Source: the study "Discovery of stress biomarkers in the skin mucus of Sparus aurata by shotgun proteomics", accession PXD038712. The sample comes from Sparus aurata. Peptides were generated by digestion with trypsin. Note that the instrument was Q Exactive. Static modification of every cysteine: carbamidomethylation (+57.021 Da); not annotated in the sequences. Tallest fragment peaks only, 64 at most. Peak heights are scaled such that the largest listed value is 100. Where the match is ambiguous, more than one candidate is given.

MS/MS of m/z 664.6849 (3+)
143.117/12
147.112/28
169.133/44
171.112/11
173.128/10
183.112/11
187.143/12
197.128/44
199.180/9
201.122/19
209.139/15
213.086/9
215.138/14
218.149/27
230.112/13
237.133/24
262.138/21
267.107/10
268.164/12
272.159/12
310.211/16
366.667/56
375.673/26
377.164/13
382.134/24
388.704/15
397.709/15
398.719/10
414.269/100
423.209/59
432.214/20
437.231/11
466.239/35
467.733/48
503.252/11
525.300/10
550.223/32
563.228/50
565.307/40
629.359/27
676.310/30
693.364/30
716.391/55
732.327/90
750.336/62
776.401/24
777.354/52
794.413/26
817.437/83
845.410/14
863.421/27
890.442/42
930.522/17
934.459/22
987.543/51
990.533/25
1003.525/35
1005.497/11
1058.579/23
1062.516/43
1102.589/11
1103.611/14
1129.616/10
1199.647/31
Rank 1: HEDPALSLAAGLTSSQPVAK
Probability: 99%
Modified residues: none
Molecular formula: C86H142N24O30
Calculated monoisotopic mass: 1991.0324 Da
Explained intensity: 67%
Bonds covered: 14 of 19
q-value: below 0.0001
Protein's organism: Sparus aurata
Ions assigned: y4 = 414.27, b7-H2O = 732.33, y8 = 817.44, b7 = 750.34, b8-H2O++ = 423.21, b7-H2O++ = 366.67, y7 = 716.39, y10 = 987.54, b9++ = 467.73, internal-PV-CO = 169.13, internal-PV = 197.13, b11 = 1062.52, y12++ = 565.31, b5 = 550.22, y1 = 147.11, y6 = 629.36, b8 = 863.42, y2 = 218.15, b7++ = 375.67, b3 = 382.13, y11 = 1058.58, b9 = 934.46, b8++ = 432.21, y2-NH3 = 201.12, y9 = 930.52, b8-H2O = 845.41, internal-LT = 215.14, internal-ALS = 272.16, internal-PVA = 268.16, internal-LT-CO = 187.14, internal-GL-CO = 143.12, b10++ = 503.25, internal-GL = 171.11, b10 = 1005.50, y5-NH3 = 525.30, y12 = 1129.62, b2 = 267.11, internal-DP = 213.09